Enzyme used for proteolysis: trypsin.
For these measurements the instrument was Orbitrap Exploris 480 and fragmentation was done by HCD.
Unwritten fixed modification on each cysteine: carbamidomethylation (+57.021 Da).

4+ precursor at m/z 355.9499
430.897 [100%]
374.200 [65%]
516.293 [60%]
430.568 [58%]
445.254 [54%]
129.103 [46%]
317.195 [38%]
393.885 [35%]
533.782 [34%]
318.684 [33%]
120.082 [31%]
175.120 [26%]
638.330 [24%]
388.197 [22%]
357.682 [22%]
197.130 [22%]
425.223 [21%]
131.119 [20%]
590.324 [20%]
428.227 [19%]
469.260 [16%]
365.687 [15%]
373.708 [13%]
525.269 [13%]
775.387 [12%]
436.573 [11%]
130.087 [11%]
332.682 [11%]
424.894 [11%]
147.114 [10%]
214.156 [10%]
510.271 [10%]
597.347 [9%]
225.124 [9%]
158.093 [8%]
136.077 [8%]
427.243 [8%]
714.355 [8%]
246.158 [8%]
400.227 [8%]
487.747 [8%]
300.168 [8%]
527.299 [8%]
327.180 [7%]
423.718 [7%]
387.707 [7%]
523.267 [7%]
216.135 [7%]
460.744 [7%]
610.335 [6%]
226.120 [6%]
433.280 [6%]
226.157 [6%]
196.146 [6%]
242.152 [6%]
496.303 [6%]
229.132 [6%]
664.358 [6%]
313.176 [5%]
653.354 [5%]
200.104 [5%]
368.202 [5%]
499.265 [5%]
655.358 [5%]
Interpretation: LQLERQHAQAAR
Confidence in the match: 99%
Not ruled out: nothing close
Calculated mass: 1419.7695 Da | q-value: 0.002 | Precursor neutral mass: 1419.770 Da | Residues the ladder does not order: R5-Q6
Fragment ions: y5 516.293 | y4 445.254 | y3 317.195 | y10^3 393.885 | y9^2 533.782 | y1 175.120 | y10^2 590.324 | y4-NH3 428.227 | y8^2 469.260 | y9-NH3^2 525.269 | y11^3 436.573 | a2 214.156 | b2-NH3 225.124 | y1-NH3 158.093 | y4-H2O 427.243 | y2 246.158 | y3-NH3 300.168 | int QLER 527.299 | y6^2 327.180 | y8-NH3^2 460.744 | b2 242.152 | y2-NH3 229.132 | y8^3 313.176 | y6 653.354 | y5-NH3 499.265